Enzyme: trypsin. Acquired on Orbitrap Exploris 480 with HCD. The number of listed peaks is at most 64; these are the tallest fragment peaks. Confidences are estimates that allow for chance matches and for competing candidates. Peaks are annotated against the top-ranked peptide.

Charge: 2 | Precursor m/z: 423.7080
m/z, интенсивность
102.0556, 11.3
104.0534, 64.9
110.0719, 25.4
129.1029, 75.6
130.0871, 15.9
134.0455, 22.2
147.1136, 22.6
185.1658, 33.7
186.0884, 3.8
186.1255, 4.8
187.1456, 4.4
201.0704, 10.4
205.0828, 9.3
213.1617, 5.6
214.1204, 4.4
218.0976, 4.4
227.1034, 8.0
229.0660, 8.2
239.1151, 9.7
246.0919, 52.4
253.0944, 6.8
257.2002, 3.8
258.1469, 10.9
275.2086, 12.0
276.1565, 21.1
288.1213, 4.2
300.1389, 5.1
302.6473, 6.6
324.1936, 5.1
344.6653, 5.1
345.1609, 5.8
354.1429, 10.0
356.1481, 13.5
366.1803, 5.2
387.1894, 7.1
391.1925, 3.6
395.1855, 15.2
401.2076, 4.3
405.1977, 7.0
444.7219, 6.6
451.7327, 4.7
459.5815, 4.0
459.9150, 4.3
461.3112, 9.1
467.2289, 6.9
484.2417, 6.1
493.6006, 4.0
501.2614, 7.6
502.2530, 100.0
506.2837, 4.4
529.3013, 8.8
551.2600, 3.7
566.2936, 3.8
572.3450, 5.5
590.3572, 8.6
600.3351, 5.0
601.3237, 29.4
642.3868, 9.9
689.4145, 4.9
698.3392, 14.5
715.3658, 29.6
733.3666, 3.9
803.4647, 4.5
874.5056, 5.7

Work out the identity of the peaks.
y_1 +K 147.11; y_2 +E 276.16; y_3 +E 405.20; y_4 +P 502.25; y_5 +V 601.32; y_6 +N 715.37; b_2 +MN 246.09; b_3 +V 345.16; y_1-H2O 129.10; y_1-NH3 130.09; y_2-H2O 258.15; y_3-H2O 387.19; y_4-H2O 484.24; y_6-NH3 698.34; b_2-NH3 229.07; a_2 218.10; int. NV-CO 186.13; int. NV 214.12; int. PE 227.10; int. PEE 356.15; imm E 102.06; imm M 104.05

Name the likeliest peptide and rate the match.
MNVPEEK, probability 99%
Likely interfering peptide: VITHDIHANVESVKK/4 at m/z 423.24, with b_2 213.16; y_2 275.21; y_4 461.31; b_5 566.29; y_5 590.36; y_7 803.46; y_8 874.51